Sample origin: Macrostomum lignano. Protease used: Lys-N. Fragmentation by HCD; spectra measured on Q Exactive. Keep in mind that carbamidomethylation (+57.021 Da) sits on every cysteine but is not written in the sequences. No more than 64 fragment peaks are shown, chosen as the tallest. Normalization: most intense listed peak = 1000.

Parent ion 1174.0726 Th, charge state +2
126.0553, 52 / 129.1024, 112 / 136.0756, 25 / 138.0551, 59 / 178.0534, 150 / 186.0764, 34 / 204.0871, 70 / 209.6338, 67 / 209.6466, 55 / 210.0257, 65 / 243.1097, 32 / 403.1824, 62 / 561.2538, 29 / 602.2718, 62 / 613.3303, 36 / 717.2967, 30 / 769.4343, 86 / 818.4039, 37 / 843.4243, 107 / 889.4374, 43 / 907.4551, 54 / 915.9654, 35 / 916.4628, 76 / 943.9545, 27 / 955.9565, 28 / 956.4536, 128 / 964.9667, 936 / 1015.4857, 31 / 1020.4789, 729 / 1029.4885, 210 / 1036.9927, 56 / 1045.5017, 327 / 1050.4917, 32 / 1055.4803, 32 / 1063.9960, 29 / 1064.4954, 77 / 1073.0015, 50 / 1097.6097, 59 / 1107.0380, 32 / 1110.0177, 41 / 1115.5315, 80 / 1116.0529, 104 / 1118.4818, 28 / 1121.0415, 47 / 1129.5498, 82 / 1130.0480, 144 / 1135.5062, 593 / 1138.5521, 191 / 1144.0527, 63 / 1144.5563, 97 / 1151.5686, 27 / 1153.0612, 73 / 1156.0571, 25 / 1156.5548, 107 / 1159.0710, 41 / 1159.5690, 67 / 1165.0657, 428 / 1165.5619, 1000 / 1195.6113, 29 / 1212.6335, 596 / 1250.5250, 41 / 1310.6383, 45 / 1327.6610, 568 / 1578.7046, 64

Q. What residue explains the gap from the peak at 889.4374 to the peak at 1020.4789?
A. Here the gap is 131.0415, a match for methionine (M) with its residue mass of 131.0405.

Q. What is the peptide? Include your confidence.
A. KENQIRSLQDDMARQDESIA
Conf.: firm
Other contenders: none close

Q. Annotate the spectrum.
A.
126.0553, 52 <?> / 129.1024, 112 <?> / 136.0756, 25 <?> / 138.0551, 59 <?> / 178.0534, 150 <?> / 186.0764, 34 <?> / 204.0871, 70 <?> / 209.6338, 67 <?> / 209.6466, 55 <?> / 210.0257, 65 <?> / 243.1097, 32 <int NQ> / 403.1824, 62 <?> / 561.2538, 29 <?> / 602.2718, 62 <?> / 613.3303, 36 <b5> / 717.2967, 30 <?> / 769.4343, 86 <b6> / 818.4039, 37 <y7> / 843.4243, 107 <b14^2> / 889.4374, 43 <y8> / 907.4551, 54 <b15^2> / 915.9654, 35 <?> / 916.4628, 76 <?> / 943.9545, 27 <?> / 955.9565, 28 <b16-H2O^2> / 956.4536, 128 <b16-NH3^2> / 964.9667, 936 <b16^2> / 1015.4857, 31 <?> / 1020.4789, 729 <y9> / 1029.4885, 210 <b17^2> / 1036.9927, 56 <y18-NH3^2> / 1045.5017, 327 <y18^2> / 1050.4917, 32 <?> / 1055.4803, 32 <?> / 1063.9960, 29 <b18-H2O^2> / 1064.4954, 77 <b18-NH3^2> / 1073.0015, 50 <b18^2> / 1097.6097, 59 <b9> / 1107.0380, 32 <?> / 1110.0177, 41 <y19^2> / 1115.5315, 80 <?> / 1116.0529, 104 <?> / 1118.4818, 28 <y10-NH3> / 1121.0415, 47 <b19-NH3^2> / 1129.5498, 82 <b19^2> / 1130.0480, 144 <b19^2 isotope> / 1135.5062, 593 <y10> / 1138.5521, 191 <?> / 1144.0527, 63 <?> / 1144.5563, 97 <?> / 1151.5686, 27 <?> / 1153.0612, 73 <?> / 1156.0571, 25 <?> / 1156.5548, 107 <?> / 1159.0710, 41 <?> / 1159.5690, 67 <?> / 1165.0657, 428 <precursor-H2O^2> / 1165.5619, 1000 <precursor-NH3^2> / 1195.6113, 29 <b10-NH3> / 1212.6335, 596 <b10> / 1250.5250, 41 <y11> / 1310.6383, 45 <b11-NH3> / 1327.6610, 568 <b11> / 1578.7046, 64 <y14>

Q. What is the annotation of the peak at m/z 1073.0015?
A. The ion b18^2 accounts for m/z 1073.0015: the first 18 residues (KENQIRSLQDDMARQDES), charge 2+.

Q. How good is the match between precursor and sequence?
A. +3.1 ppm, based on a calculated m/z of 1174.0690.